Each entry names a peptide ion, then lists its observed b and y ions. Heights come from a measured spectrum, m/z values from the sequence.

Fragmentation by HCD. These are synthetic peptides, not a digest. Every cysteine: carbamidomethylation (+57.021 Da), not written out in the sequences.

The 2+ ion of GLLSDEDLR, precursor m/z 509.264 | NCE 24
171.113 = 29.00 (b2)
175.119 = 2.00 (y1)
284.197 = 17.00 (b3)
288.203 = 13.00 (y2)
371.229 = 5.00 (b4)
403.230 = 3.00 (y3)
424.211 = 40.99 (y7(2+))
480.753 = 1.00 (y8(2+))
486.256 = 1.00 (b5)
532.273 = 8.00 (y4)
647.299 = 27.00 (y5)
734.332 = 100.00 (y6)
847.416 = 47.00 (y7)

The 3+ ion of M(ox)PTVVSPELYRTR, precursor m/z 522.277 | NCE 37
175.119 = 18.99 (y1)
245.095 = 21.00 (b2)
276.167 = 7.00 (y2)
298.169 = 6.00 (y4(2+))
346.143 = 2.00 (b3)
354.711 = 25.00 (y5(2+))
419.233 = 3.00 (y6(2+))
467.759 = 52.98 (y7(2+))
511.275 = 85.99 (y8(2+))
560.809 = 100.00 (y9(2+))
595.331 = 8.00 (y4)
610.343 = 56.01 (y10(2+))
660.867 = 62.01 (y11(2+))
708.415 = 2.00 (y5)
709.394 = 29.00 (y12(2+))
934.510 = 16.00 (y7)
1021.543 = 10.00 (y8)
1120.611 = 5.00 (y9)

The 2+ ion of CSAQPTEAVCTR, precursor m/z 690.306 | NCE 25
175.119 = 3.00 (y1)
248.070 = 12.00 (b2)
276.167 = 3.00 (y2)
319.107 = 18.99 (b3)
436.197 = 6.00 (y3)
447.166 = 32.01 (b4)
467.227 = 6.00 (y8(2+))
531.256 = 1.00 (y9(2+))
535.266 = 4.00 (y4)
544.218 = 2.00 (b5)
606.303 = 6.00 (y5)
735.345 = 3.00 (y6)
836.393 = 3.00 (y7)
933.446 = 100.00 (y8)
944.414 = 1.00 (b9)
1061.504 = 11.00 (y9)
1132.542 = 6.00 (y10)

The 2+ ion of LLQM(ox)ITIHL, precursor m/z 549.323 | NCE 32
132.102 = 21.00 (y1)
227.175 = 39.99 (b2)
242.150 = 24.00 (y4(2+))
269.161 = 100.00 (y2)
355.234 = 23.00 (b3)
382.245 = 23.00 (y3)
436.239 = 30.00 (y7(2+))
483.293 = 48.00 (y4)
492.781 = 17.00 (y8(2+))
596.377 = 45.00 (y5)
743.412 = 70.02 (y6)
871.471 = 42.99 (y7)
984.555 = 18.01 (y8)

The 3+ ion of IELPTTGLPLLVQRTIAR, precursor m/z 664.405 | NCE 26
243.134 = 40.99 (b2)
356.218 = 10.00 (b3)
583.872 = 4.00 (y10(2+))
668.925 = 7.00 (y12(2+))
719.449 = 7.00 (y13(2+))
769.972 = 9.00 (y14(2+))
818.499 = 100.00 (y15(2+))
875.041 = 21.00 (y16(2+))
939.562 = 5.00 (y17(2+))